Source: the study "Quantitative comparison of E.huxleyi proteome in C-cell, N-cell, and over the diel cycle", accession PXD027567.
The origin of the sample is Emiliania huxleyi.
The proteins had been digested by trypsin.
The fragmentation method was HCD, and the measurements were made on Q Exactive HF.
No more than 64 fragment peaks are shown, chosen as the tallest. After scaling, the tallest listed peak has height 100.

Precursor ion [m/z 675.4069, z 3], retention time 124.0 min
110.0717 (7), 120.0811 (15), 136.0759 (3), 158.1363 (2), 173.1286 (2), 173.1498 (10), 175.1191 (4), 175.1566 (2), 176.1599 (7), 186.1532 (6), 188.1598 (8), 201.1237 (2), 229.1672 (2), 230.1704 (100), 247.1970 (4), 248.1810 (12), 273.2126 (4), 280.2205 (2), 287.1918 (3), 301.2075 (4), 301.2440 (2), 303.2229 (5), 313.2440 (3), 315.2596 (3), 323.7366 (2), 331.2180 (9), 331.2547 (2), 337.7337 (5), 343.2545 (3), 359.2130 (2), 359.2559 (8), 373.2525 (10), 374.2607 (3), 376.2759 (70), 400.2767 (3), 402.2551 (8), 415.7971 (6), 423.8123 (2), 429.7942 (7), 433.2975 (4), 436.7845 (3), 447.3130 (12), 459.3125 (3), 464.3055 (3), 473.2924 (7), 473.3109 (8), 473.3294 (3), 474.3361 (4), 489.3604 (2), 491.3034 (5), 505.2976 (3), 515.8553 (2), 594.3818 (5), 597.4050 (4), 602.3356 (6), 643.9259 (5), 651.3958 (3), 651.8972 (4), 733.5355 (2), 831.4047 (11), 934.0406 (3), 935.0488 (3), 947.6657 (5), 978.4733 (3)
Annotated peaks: 376.28 = y1 | 733.54 = y2 | 423.81 = y3^2 | 947.67 = y4 | 474.34 = y4^2 | 597.41 = y6^2 | 331.22 = b1 | 402.26 = b2 | 473.29 = b3 | 602.34 = b4 | 831.40 = b6 | 978.47 = b7 | 303.22 = a1 | 374.26 = a2 | 120.08 = F immonium | 230.17 = whole tag
Plausible peptides: {"[+229.1629]-TAAENDFVTLK[+229.1629]K[+229.1629]": "near certain"}
Modified residues: a TMT 6/10/11-plex tag on the N-terminus, a TMT 6/10/11-plex tag on K11 and a TMT 6/10/11-plex tag on K12
Formula: C83[13C]12H157N18[15N]3O26
Precursor mass error: +3.3 ppm
Backbone bonds with an ion: 10 of 11
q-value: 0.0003
Species: Homo sapiens
Observed mass: 2023.199 Da